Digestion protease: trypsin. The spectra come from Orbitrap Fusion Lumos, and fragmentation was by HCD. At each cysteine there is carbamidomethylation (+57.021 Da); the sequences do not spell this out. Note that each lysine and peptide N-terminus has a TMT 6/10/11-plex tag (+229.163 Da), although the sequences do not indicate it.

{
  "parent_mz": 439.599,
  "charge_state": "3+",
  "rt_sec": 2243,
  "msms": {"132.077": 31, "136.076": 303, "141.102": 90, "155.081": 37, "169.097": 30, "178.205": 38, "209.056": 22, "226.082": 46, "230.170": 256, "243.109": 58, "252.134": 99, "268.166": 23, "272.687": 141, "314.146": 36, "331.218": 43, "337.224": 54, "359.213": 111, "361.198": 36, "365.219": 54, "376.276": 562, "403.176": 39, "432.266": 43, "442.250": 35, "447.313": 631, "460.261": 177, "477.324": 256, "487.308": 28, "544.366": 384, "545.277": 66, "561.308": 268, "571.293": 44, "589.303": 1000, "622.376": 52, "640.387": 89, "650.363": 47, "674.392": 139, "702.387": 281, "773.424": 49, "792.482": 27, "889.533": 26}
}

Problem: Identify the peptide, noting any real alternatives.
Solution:
* ETELAPAK (confident, 99%)

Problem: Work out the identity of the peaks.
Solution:
- 141.102: AP-CO internal
- 169.097: AP internal
- 230.170: tag ion
- 272.687: y3^2+
- 331.218: a1
- 359.213: b1
- 376.276: y1
- 432.266: a2
- 442.250: b2-H2O
- 447.313: y2
- 460.261: b2
- 544.366: y3
- 561.308: a3
- 571.293: b3-H2O
- 589.303: b3
- 674.392: a4
- 702.387: b4
- 773.424: b5

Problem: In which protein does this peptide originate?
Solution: Microtubule-associated protein 4 (Map4, P27546), residues 370 to 377.

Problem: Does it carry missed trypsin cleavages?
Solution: Missed sites: 0.